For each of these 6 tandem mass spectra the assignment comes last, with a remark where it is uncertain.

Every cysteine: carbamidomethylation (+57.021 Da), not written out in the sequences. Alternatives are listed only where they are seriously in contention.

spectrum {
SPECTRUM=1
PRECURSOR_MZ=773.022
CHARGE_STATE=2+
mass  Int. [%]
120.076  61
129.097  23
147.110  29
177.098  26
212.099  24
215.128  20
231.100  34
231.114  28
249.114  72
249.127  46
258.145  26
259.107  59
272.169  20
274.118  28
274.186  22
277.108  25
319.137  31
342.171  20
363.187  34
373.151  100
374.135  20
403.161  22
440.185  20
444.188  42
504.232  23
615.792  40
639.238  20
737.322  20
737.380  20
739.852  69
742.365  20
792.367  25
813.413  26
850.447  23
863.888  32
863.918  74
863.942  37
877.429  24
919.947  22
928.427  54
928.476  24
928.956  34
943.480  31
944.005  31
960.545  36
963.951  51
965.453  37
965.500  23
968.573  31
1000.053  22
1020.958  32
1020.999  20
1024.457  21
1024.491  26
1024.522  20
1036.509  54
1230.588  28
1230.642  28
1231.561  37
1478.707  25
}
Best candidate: none found

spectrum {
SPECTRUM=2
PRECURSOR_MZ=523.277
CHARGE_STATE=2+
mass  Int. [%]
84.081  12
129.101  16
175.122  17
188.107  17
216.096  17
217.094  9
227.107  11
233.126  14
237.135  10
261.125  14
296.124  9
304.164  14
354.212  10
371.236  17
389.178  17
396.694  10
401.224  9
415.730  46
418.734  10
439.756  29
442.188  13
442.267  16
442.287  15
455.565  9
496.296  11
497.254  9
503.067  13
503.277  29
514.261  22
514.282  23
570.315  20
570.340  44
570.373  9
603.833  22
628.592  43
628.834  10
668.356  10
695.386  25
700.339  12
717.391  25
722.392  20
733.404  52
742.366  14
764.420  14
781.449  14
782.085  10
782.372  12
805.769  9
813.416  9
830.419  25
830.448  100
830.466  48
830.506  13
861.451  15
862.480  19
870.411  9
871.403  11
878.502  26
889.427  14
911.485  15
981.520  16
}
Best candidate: NTPYQAPVR
Posterior probability: 0.80
Peak identities:
- 175.122: y(1)
- 216.096: b(2)
- 296.124: b(3)-NH3
- 354.212: y(3)-NH3
- 371.236: y(3)
- 415.730: y(7) 2+
- 514.261: precursor-H2O 2+
- 570.340: y(5)
- 733.404: y(6)
- 813.416: y(7)-NH3
- 830.448: y(7)

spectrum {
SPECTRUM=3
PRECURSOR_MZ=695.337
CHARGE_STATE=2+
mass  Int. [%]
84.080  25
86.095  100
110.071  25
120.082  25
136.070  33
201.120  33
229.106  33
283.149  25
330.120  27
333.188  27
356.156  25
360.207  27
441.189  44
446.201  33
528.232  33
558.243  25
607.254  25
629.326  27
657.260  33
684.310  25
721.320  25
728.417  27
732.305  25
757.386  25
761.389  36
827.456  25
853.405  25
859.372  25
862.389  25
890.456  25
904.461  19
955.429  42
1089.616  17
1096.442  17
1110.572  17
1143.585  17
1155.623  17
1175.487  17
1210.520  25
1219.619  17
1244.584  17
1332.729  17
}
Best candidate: unidentified

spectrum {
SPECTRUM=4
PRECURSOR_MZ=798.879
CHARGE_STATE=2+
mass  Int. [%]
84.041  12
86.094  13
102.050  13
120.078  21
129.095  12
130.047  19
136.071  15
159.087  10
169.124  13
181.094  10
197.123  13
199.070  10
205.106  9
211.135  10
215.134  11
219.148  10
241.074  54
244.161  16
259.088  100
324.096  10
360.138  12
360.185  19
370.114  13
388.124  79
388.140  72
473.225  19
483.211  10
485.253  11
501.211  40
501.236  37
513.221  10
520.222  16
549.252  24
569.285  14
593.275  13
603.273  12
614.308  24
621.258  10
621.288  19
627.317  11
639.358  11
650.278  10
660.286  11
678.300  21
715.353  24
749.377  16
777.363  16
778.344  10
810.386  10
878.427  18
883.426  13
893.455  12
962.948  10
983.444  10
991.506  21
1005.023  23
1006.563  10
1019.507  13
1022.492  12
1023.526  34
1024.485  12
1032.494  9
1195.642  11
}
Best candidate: unassigned

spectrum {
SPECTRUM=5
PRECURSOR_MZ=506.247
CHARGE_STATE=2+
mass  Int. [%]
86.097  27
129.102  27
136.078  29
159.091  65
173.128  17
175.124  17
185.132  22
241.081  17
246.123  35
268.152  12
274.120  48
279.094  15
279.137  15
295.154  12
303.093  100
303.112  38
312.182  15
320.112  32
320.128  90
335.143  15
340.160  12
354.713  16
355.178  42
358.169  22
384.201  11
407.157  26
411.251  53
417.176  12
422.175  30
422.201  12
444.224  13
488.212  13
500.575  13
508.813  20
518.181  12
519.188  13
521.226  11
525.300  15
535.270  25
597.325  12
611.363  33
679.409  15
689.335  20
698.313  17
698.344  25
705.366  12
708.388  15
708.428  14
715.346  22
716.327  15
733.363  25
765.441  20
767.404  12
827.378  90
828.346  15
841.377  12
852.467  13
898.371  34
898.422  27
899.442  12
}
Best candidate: LAEYICSR
Posterior probability: 0.60
Peak identities:
- 86.097: Imm-L/I
- 136.078: Imm-Y
- 175.124: y(1)
- 185.132: b(2)
- 422.175: y(3)
- 535.270: y(4)
- 698.344: y(5)
- 827.378: y(6)
- 898.422: y(7)

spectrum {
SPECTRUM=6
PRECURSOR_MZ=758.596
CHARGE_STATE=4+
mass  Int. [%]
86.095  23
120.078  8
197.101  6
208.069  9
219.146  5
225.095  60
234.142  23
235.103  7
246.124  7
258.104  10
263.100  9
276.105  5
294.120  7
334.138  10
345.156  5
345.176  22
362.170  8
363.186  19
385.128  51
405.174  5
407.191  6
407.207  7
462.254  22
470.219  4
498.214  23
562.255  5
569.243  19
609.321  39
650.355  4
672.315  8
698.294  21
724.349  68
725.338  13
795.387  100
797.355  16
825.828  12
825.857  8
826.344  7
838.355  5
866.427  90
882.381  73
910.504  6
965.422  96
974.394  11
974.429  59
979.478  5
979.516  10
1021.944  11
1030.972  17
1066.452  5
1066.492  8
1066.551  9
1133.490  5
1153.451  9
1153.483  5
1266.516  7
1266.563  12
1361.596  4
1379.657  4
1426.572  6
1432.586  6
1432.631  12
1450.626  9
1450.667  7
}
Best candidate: unidentified

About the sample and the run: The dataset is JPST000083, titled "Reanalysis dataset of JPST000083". organism=Homo sapiens. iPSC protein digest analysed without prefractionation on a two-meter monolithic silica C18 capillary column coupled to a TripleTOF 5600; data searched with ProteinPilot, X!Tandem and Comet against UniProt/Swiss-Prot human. Cleaved with trypsin. Acquired on TripleTOF 5600.